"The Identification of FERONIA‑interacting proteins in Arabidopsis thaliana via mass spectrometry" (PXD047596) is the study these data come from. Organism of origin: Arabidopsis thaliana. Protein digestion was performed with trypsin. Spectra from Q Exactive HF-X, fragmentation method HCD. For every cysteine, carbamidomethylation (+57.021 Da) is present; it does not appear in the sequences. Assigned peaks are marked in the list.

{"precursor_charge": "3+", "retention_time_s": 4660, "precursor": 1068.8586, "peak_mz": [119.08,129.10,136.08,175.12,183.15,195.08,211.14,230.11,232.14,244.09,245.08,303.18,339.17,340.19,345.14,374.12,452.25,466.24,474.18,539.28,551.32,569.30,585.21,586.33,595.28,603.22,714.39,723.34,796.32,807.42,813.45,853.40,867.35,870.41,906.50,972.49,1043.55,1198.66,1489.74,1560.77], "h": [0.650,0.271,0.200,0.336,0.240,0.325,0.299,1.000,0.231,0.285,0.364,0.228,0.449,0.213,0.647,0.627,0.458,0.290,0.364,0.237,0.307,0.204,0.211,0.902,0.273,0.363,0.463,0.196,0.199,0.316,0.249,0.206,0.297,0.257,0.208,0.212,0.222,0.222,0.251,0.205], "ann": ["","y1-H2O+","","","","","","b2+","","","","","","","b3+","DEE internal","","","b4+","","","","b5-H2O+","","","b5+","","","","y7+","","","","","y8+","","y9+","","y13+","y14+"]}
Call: TQDEEVGDGTTSVIVLAGEM[Oxidation]LHVAEAFLEK [0.90]
Precursor error: -0.1 ppm
Cleavages seen: 9 of 29
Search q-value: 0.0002
Order taken from the database: T1-Q2, V6-L16, G18-L21, A24-K30